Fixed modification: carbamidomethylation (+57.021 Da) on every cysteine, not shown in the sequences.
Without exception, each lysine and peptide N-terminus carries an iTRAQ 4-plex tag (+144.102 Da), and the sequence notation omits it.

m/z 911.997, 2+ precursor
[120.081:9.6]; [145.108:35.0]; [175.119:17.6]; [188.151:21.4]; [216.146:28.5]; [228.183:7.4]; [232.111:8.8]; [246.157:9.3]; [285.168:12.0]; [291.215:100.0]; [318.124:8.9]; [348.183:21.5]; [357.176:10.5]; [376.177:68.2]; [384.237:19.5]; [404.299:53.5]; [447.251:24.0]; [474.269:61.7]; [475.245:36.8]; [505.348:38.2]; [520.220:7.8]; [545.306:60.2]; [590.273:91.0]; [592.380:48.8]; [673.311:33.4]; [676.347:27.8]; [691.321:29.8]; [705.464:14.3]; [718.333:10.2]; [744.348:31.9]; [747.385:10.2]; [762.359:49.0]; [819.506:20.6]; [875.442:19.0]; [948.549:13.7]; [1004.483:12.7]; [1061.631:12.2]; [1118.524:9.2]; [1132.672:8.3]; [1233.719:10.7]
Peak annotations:
  145.108 whole tag
  188.151 a1
  216.146 b1
  291.215 y1
  348.183 a2
  357.176 internal LEN
  376.177 b2
  404.299 y2
  447.251 a3
  475.245 b3
  505.348 y3
  590.273 b4
  592.380 y4
  673.311 b5-18
  691.321 b5
  705.464 y5
  744.348 b6-18
  762.359 b6
  819.506 y6
  875.442 b7
  948.549 y7
  1004.483 b8
  1061.631 y8
  1118.524 b9
  1132.672 y9
  1233.719 y10
Ranked matches:
  ACVDTALENLSTLK 99%
Formula: C72[13C]6H135N19[15N]2O26S
Calculated mass: 1821.9750 Da
From protein: Fatty acid synthase (Fasn, P19096)
Taxon: Mus musculus

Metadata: The sample is from Mus musculus. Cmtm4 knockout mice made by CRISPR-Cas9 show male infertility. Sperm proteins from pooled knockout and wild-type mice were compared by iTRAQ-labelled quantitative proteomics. Experimental condition: material: sperm; itraq mix: Cmtm4 knockout and wild type. Digestion protease: trypsin. Instrument = Q Exactive.